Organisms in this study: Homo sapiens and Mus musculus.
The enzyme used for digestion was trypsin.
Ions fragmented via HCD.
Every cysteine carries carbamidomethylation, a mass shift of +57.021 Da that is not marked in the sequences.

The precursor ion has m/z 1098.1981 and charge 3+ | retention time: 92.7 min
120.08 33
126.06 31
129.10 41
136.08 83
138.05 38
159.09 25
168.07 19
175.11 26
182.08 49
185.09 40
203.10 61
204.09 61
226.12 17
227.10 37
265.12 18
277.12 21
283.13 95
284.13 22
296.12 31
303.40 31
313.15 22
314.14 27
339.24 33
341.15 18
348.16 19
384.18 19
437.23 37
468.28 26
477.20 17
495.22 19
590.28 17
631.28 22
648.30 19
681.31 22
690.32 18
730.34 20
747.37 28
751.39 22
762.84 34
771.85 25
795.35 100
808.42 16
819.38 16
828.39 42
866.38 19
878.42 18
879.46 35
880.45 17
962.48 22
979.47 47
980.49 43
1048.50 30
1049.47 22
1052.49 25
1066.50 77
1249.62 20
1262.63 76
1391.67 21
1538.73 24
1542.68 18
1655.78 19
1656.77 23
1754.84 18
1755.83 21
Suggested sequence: WLHGNEELSPESYLVFEPLKEPGEGATTY, probability 99%
Backbone bonds with an ion: 15 of 28
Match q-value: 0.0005
Residues the ladder does not order: W1-H3, G4-E7, P10-S12, P18-L19, K20-E21, P22-A26
Peak labels:
F immonium	120.08
Y immonium	136.08
W immonium	159.09
int. TT-CO	175.11
y1	182.08
int. SP	185.09
int. TT	203.10
int. PE	227.10
y2-H2O	265.12
int. FE	277.12
y2	283.13
int. SPE-H2O	296.12
int. SPE	314.14
int. PLK	339.24
int. PGEG	341.15
y3	384.18
b3	437.23
int. EPLK	468.28
int. PESY	477.20
b5-H2O	590.28
b12-H2O^2	681.31
b12^2	690.32
b13-H2O^2	762.84
b13^2	771.85
y8	795.35
b14-H2O^2	819.38
b14^2	828.39
b7	866.38
b8	979.47
b9-H2O	1048.50
b9-NH3	1049.47
y10	1052.49
b9	1066.50
b21^2	1249.62
y12	1262.63
y13	1391.67
y14	1538.73
b13	1542.68
b14	1655.78
b15	1754.84
b15+i	1755.83